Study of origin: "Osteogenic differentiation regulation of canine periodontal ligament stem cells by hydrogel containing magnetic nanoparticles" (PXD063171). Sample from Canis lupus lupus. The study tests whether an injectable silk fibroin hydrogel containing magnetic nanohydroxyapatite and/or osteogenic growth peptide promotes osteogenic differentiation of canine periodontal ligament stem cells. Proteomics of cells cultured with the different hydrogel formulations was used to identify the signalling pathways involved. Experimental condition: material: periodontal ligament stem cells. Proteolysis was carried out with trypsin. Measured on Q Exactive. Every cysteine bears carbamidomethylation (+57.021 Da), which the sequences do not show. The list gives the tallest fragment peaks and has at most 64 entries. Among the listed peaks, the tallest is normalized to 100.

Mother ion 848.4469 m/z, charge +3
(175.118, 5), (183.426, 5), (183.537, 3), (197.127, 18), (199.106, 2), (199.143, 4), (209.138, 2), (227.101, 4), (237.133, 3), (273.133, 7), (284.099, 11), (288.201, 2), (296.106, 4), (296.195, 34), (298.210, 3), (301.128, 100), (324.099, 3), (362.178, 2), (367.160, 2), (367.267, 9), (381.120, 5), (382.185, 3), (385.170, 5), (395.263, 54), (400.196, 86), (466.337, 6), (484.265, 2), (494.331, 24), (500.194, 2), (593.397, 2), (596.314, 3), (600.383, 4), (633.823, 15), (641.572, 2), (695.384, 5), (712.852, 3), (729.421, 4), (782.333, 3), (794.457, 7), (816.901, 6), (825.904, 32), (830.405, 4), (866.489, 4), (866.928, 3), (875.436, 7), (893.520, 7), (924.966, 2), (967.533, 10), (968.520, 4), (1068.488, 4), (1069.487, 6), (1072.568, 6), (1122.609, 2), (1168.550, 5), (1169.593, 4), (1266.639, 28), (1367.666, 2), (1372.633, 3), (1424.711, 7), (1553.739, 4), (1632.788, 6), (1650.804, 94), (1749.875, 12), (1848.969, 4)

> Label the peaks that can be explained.
175.118: y1, 197.127: VP internal, 199.106: TP internal, 199.143: VV internal, 209.138: HV-28 internal, 227.101: PE internal, 237.133: HV internal, 273.133: a2, 288.201: y2, 296.195: VPV internal, 298.210: VVV internal, 301.128: b2, 382.185: b3-18, 385.170: PEGT internal, 395.263: VPVV internal, 400.196: b3, 484.265: y8^2+, 494.331: PVVVV internal, 596.314: b5, 600.383: y5, 633.823: y11^2+, 695.384: b6, 712.852: y13^2+, 729.421: y6, 794.457: b7, 816.901: y15-18^2+, 825.904: y15^2+, 830.405: b16-18^2+, 866.489: y7, 866.928: y16-17^2+, 875.436: y16^2+, 893.520: b8, 924.966: y17^2+, 967.533: y8, 1072.568: y20^2+, 1169.593: y10, 1266.639: y11, 1367.666: y12, 1424.711: y13, 1553.739: y14, 1632.788: y15-18, 1650.804: y15, 1749.875: y16, 1848.969: y17

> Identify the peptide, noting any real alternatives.
#1 YHVPVVVVPEGTPSDTHEQAILR - 99%

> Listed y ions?
y1, y2, y5, y6, y7, y8, y10, y11, y12, y13, y14, y15, y16, y17 and y20.

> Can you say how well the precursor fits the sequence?
The calculated m/z comes out at 848.4466, for an error of +0.3 ppm.

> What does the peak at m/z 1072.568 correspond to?
The signal at m/z 1072.568 corresponds to y20^2+, namely the last 20 residues (PVVVVPEGTPSDTHEQAILR), charge 2+.